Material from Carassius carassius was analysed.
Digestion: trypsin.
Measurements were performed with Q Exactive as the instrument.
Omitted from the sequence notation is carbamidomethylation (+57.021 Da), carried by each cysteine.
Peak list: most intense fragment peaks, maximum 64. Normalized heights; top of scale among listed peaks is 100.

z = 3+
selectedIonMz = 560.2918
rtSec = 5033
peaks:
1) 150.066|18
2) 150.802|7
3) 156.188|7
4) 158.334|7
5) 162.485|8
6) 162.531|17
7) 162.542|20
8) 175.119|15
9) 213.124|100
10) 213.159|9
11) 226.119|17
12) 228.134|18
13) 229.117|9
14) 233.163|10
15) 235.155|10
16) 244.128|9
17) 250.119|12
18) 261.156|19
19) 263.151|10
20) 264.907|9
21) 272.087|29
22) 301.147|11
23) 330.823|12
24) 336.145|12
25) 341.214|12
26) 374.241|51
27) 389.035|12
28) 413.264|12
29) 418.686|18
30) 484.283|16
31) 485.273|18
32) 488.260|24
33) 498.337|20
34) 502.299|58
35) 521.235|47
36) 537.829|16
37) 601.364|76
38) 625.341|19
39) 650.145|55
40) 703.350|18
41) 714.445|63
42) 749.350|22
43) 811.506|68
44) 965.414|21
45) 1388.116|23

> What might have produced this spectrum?
DKNYIDSELVQLNK (prob. 99%)

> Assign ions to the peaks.
226.119 (b2-H2O); 244.128 (b2); 261.156 (y2); 374.241 (y3); 418.686 (b7++); 484.283 (y4-H2O); 485.273 (y4-NH3); 502.299 (y4); 521.235 (b4); 601.364 (y5); 714.445 (y6); 749.350 (b6); 965.414 (b8)

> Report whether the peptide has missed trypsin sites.
1 skipped, after K2.

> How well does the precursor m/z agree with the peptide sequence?
Compared with the calculated m/z (560.2931), the error amounts to -2.3 ppm.

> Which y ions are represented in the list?
y2, y3, y4, y5 and y6.

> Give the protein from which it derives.
Ankyrin-2b isoform X1 (ank2b, A0A6P6PQP8, Carassius auratus), residues 2557 to 2570.